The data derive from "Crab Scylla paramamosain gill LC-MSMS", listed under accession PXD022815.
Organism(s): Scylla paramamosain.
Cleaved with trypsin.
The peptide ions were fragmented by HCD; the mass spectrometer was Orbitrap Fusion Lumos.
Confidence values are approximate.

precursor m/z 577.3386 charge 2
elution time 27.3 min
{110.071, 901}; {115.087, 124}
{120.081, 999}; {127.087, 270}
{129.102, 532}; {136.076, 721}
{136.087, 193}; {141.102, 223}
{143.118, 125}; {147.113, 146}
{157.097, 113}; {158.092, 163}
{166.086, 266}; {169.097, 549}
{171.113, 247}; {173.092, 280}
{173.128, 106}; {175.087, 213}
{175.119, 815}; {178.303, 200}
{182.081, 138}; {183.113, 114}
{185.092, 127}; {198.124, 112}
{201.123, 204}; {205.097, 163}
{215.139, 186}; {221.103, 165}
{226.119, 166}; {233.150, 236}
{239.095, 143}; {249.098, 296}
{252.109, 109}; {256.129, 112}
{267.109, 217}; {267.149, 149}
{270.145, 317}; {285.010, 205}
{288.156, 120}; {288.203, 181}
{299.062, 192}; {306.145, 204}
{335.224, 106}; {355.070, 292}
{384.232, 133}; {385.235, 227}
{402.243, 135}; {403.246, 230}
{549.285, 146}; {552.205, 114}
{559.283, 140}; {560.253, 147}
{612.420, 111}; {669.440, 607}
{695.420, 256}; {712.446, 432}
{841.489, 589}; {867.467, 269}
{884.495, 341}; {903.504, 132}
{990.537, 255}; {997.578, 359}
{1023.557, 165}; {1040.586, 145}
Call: unknown